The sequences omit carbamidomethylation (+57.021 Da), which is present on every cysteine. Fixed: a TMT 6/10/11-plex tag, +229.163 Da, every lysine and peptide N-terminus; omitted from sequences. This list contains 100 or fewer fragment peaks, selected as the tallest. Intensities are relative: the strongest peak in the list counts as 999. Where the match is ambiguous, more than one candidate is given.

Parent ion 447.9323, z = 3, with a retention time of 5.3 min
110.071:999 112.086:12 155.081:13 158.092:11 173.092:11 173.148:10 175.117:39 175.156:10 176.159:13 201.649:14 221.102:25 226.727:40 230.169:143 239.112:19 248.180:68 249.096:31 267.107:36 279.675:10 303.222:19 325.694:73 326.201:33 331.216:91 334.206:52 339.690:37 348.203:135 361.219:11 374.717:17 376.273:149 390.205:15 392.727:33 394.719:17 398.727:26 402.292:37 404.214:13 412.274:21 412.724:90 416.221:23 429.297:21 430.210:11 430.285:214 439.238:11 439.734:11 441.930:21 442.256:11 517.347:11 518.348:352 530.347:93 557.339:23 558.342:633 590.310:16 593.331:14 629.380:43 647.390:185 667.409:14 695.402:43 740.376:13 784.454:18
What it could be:
  TVQHEAAK	99%
Modified residues: only the fixed ones; Formula: C53[13C]8H102N14[15N]2O17; Precursor mass error: -5.0 ppm; Explained intensity: 85%; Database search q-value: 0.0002; Protein match: Aminopeptidase P1 (APP1, F4JQH3); Location: 273-280; Taxon: Arabidopsis thaliana; Residues whose order the peaks leave open: none
Peaks accounted for: 110.071: H immonium, 230.169: whole tag, 239.112: HE-CO internal, 249.096: HE-H2O internal, 267.107: HE internal, 303.222: a(1), 331.216: b(1), 339.690: b(4)-NH3++, 348.203: b(4)++, 376.273: y(1), 392.727: y(5)++, 402.292: a(2), 404.214: b(5)-NH3++, 412.274: b(2)-H2O, 412.724: b(5)++, 429.297: y(2)-H2O, 430.285: b(2), 439.238: b(6)-H2O++, 439.734: b(6)-NH3++, 441.930: prec-H2O+++, 442.256: prec-NH3+++, 518.348: y(3), 530.347: a(3), 558.342: b(3), 629.380: y(4)-H2O, 647.390: y(4), 667.409: a(4), 695.402: b(4), 784.454: y(5)

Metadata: This one is from Arabidopsis thaliana. Conditions of this sample: material: whole seedlings. The enzyme used for digestion was trypsin. Instrument: Q Exactive, HCD.